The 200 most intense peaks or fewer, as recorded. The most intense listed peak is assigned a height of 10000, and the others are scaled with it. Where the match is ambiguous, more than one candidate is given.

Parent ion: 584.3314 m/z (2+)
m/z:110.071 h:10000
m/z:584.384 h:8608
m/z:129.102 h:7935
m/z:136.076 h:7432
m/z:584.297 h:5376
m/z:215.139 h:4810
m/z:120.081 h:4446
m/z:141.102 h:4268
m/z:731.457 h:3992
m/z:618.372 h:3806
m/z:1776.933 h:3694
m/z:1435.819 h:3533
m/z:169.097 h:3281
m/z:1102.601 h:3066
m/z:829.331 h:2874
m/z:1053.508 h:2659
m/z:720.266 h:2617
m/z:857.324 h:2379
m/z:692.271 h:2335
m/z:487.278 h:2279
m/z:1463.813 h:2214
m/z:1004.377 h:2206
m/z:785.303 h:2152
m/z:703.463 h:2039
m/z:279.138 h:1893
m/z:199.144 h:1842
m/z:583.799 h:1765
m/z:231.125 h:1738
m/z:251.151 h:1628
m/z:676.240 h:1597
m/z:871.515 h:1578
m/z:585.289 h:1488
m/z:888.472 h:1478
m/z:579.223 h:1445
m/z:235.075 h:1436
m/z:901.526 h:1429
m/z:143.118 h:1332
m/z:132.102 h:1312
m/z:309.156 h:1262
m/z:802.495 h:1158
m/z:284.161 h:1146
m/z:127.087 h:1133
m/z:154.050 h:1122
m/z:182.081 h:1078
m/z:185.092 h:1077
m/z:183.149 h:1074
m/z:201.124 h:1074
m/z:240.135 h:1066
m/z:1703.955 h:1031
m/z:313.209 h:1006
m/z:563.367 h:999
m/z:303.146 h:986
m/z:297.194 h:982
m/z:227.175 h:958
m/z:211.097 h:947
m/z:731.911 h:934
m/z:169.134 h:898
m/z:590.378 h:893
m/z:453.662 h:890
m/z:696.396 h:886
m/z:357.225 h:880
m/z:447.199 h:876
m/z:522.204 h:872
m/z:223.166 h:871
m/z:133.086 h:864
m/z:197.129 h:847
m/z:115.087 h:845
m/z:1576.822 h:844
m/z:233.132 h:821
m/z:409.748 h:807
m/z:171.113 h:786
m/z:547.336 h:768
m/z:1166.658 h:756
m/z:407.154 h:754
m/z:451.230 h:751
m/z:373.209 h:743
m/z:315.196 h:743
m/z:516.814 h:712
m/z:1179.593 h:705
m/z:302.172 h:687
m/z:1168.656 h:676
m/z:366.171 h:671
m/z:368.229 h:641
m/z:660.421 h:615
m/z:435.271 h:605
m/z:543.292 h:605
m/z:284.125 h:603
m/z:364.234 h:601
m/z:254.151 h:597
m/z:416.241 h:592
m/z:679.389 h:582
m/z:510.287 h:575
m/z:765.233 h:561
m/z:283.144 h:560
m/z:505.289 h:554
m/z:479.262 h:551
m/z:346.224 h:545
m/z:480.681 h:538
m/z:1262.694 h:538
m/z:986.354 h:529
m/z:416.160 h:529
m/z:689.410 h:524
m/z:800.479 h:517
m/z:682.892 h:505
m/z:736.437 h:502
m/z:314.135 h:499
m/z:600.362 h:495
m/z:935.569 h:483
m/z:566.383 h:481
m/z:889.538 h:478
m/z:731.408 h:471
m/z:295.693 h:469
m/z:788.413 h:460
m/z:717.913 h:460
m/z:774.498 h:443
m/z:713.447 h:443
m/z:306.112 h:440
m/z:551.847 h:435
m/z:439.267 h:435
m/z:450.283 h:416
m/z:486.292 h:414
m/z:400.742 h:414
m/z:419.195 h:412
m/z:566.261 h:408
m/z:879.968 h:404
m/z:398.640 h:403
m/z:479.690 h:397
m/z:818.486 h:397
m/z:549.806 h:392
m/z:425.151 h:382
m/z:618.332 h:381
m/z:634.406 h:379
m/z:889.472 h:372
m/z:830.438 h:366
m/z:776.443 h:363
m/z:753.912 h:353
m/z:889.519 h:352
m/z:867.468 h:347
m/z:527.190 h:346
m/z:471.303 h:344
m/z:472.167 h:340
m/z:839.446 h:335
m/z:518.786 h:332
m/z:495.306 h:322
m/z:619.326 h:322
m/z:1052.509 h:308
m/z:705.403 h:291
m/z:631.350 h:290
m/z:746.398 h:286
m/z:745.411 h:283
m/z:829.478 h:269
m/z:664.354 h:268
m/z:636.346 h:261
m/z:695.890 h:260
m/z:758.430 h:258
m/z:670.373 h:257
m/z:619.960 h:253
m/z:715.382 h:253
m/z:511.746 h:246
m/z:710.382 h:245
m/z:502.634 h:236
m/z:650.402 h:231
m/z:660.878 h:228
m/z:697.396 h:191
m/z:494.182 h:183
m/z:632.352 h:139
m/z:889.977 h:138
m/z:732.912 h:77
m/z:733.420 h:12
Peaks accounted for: 132.102 = y1 +L, 279.138 = y2 +M[+15.9949], 366.171 = y3 +S, 169.097 = b2 +AP, 240.135 = b3 +A, 368.229 = b4 +K, 505.289 = b5 +H, 618.372 = b6 +L, 731.457 = b7 +I, 802.495 = b8 +A, 889.519 = b9 +S, 518.786 = b10^2+ +M[+15.9949], 215.139 = y2-CH4SO, 302.172 = y3-CH4SO, 373.209 = y4-CH4SO, 419.195 = y4-H2O, 486.292 = y5-CH4SO, 736.437 = y7-CH4SO, 935.569 = y9-CH4SO, 487.278 = b5-H2O, 600.362 = b6-H2O, 713.447 = b7-H2O, 357.225 = b7-H2O^2+, 871.515 = b9-H2O, 141.102 = a2, 590.378 = a6, 703.463 = a7, 774.498 = a8, 297.194 = PAK internal, 306.112 = ASM[+15.9949] internal, 364.234 = HLI internal, 435.271 = HLIA internal, 450.283 = AKHL internal, 547.336 = PAKHL internal, 660.421 = PAKHLI internal, 110.071 = immonium H
Candidate: APAKHLIASM[+15.9949]L (99%)
Elemental formula: C52H90N14O14S | Intensity explained: 28% | Source protein: Serine/threonine-protein kinase PLK2 (PLK2, Q9NYY3) | Residues: 305-315

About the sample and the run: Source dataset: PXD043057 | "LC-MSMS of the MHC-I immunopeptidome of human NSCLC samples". Material from Homo sapiens was analysed. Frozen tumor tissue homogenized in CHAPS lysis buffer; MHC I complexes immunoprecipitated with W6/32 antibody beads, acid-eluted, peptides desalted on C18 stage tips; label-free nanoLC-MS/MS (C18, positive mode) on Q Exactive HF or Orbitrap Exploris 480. Recorded for this sample: material: lung tumor tissue; clinical group: non-small cell lung carcinoma; extract: MHC class I immunoprecipitation (W6/32), eluted peptides. Sample preparation did not include digestion with a protease.